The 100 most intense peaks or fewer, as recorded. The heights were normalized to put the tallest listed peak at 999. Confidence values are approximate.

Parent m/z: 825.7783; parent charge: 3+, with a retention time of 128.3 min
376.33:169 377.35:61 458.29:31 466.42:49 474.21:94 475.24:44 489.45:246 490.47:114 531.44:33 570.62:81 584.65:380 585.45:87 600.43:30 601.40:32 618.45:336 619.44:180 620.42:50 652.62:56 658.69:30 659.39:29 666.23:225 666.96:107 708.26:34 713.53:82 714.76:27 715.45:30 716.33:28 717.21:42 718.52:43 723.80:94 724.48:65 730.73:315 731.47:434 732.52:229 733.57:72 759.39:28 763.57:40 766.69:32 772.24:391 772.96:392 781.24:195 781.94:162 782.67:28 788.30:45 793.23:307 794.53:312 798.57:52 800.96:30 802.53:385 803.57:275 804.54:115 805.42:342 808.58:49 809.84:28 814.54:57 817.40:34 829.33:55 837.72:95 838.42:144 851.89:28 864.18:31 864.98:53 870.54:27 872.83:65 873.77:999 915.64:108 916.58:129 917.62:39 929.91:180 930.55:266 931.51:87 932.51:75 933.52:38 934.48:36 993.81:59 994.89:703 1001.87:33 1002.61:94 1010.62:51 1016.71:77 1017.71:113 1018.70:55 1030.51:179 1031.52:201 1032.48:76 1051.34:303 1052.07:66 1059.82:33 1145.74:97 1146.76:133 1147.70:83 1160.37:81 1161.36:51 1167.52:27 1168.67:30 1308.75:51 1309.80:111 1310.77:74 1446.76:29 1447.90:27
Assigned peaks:
y1: 376.33
y1+i: 377.35
b2: 474.21
y2: 489.45
b3: 531.44
b9(2+): 584.65
y3: 618.45
y3+i: 619.44
b10(2+): 666.23
y4-H2O: 713.53
y10(2+): 723.80
b11(2+): 730.73
y4: 731.47
y4+i: 732.52
y11(2+): 772.96
b12(2+): 781.24
y5: 802.53
y6: 915.64
y14(2+) or b15(2+): 929.91
y7: 1016.71
b8: 1030.51
y8: 1145.74
b9: 1167.52
y9: 1308.75
Matches:
1. [+229.1629]-EDGSGQQVHYETLALELK[+229.1629] (0.99)
Theoretical neutral mass: 2474.3059 Da
Error: +2.9 ppm
Matched intensity: 36%
Cleavages seen: 13 of 17
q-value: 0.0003
From protein: Nesprin-2 (SYNE2, Q8WXH0)
Precursor neutral mass: 2474.313 Da
Order not fixed by the main ion series: E1-D2, S4-Q7

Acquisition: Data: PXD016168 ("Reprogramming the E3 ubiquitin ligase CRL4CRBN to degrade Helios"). The sample was taken from Homo sapiens. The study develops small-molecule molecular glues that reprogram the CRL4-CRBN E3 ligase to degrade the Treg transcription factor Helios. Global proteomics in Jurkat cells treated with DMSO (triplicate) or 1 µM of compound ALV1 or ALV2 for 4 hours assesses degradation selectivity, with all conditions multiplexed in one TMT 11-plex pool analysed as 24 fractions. Recorded for this sample: run type: fraction series; strain: Jurkat; material: cells; health: T-cell acute lymphoblastic leukemia cell line; time: 4 hours; tmt channels: vehicle (DMSO) x3, ALV1 1 µM, ALV2 1 µM; fraction: 7. Proteins were digested with trypsin. Peptides were fragmented with CID and the spectra were recorded on Orbitrap Fusion Lumos. Fragment masses are of low resolution, good to about 0.5 m/z.